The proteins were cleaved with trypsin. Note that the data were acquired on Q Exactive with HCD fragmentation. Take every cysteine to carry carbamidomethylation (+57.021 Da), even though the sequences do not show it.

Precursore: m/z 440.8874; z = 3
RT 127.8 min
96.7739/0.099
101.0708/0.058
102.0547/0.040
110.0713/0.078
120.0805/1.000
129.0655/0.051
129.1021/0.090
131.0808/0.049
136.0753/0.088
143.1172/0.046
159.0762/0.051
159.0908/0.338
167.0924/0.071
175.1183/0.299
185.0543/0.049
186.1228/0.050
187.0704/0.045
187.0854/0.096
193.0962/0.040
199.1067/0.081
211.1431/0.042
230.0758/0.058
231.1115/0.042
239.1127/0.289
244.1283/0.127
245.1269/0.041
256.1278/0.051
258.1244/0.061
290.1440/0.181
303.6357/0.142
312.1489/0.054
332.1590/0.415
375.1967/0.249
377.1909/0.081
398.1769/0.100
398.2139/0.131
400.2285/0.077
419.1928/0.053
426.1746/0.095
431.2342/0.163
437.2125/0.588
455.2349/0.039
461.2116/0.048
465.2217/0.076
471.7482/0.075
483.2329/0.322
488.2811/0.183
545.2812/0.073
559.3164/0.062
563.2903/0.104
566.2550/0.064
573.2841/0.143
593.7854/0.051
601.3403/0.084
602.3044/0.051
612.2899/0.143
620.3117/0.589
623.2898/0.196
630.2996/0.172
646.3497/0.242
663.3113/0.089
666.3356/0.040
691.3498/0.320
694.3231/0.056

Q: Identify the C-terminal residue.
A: Glutamine, written Q.

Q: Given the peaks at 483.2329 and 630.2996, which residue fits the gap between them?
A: Peak-to-peak difference 147.0667; matches phenylalanine (F), residue mass 147.0684.

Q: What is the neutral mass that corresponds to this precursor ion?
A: 1319.640 Da, from (m/z − 1.00728) × 3.

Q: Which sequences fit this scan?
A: HTPFFAGYRPQ [0.99]

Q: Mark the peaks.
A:
244.1283 → y2
400.2285 → y3
563.2903 → y4
620.3117 → y5
691.3498 → y6
239.1127 → b2
483.2329 → b4
630.2996 → b5
461.2116 → b8++
129.0655 → y1-H2O
545.2812 → y4-H2O
465.2217 → b4-H2O
612.2899 → b5-H2O
455.2349 → a4
602.3044 → a5
377.1909 → int(GYR)
101.0708 → Q immonium
110.0713 → H immonium
120.0805 → F immonium
136.0753 → Y immonium

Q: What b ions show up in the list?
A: b2, b4, b5 and b8.

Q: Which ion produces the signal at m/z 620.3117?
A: Identity of m/z 620.3117: y5 - the last 5 residues (GYRPQ), charge 1+.